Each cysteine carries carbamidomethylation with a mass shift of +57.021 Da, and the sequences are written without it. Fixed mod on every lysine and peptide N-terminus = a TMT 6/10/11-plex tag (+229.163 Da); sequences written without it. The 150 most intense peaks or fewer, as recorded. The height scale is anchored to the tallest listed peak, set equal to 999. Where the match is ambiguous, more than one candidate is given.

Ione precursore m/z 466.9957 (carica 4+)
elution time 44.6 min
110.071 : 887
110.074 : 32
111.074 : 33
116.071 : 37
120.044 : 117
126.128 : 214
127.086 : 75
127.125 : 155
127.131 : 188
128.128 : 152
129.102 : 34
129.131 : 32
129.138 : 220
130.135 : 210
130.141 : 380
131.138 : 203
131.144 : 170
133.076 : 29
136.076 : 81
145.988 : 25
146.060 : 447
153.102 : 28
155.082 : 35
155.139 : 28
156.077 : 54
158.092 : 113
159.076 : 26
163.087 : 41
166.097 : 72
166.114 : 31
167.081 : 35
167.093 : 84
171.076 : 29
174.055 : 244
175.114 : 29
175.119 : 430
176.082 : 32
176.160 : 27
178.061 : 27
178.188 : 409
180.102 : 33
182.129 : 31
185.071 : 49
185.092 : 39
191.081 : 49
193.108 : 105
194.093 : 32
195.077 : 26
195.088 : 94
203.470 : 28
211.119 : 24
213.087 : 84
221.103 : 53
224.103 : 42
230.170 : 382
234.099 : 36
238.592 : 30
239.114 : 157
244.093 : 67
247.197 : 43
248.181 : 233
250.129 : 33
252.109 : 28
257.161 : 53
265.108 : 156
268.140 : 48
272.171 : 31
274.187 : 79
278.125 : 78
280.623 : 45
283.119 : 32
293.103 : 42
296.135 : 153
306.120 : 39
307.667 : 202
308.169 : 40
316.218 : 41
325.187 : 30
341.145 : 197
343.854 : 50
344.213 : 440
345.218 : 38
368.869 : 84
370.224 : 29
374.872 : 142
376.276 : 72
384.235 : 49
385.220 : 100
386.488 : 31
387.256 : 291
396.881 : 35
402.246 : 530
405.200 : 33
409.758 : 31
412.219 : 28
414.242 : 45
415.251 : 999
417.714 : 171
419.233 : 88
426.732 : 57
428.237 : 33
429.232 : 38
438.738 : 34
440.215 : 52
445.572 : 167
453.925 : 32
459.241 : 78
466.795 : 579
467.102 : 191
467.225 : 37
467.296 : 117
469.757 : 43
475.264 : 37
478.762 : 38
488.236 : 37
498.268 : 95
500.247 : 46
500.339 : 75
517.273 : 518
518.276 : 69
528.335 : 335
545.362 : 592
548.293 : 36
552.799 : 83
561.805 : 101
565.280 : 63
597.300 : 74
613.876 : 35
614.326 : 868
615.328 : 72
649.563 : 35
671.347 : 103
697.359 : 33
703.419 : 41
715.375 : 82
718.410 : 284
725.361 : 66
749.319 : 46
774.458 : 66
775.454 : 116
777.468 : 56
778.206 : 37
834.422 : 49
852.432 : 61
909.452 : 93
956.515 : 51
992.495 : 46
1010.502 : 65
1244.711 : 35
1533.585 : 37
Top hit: NALW[+3.9949]HTGHTPDQVR
Match probability: 0.90
Modified residues: oxidation to kynurenine on W4; Source protein: Thrombospondin-3 (THBS3, P49746); Neutral mass: 1863.954 Da; Order taken from the database: none
Peak identities: 110.071 immonium H | 111.074 immonium H 13C | 126.128 reporter ion | 127.125 reporter ion | 127.131 reporter ion | 128.128 reporter ion | 129.131 reporter ion | 129.138 reporter ion | 130.135 reporter ion | 130.141 reporter ion | 131.138 reporter ion | 131.144 reporter ion | 158.092 y(1)-17 | 159.076 internal-TG | 167.093 internal-GH-28 | 175.119 y(1) | 185.092 internal-PD-28 | 195.088 internal-GH | 211.119 internal-HT-28 | 213.087 internal-PD | 221.103 internal-HT-18 | 230.170 whole tag | 239.114 internal-HT | 244.093 internal-DQ | 257.161 y(2)-17 | 274.187 y(2) | 278.125 internal-HTG-18 | 296.135 internal-HTG | 307.667 y(5)^2 | 308.169 y(5)^2 13C | 316.218 a(1) | 341.145 internal-PDQ | 344.213 b(1) | 345.218 b(1) 13C | 384.235 y(3)-18 | 385.220 y(3)-17 | 387.256 a(2) | 402.246 y(3) | 415.251 b(2) | 417.714 y(7)-18^2 | 419.233 b(5)-18^2 | 428.237 b(5)^2 | 440.215 internal-PDQV | 469.757 b(6)-18^2 | 478.762 b(6)^2 | 498.268 b(7)-18^2 | 500.247 y(4)-17 | 500.339 a(3) | 517.273 y(4) | 518.276 y(4) 13C | 528.335 b(3) | 565.280 y(10)-18^2 | 597.300 y(5)-17 | 614.326 y(5) | 615.328 y(5) 13C | 697.359 y(6)-18 | 715.375 y(6) | 718.410 b(4) | 834.422 y(7)-18 | 852.432 y(7) | 909.452 y(8) | 956.515 b(6) | 992.495 y(9)-18 | 1010.502 y(9)

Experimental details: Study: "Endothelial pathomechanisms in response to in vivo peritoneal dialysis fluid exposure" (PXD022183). The sample comes from Homo sapiens. The digest was prepared with trypsin. Fragment spectra were generated by HCD and measured on Q Exactive.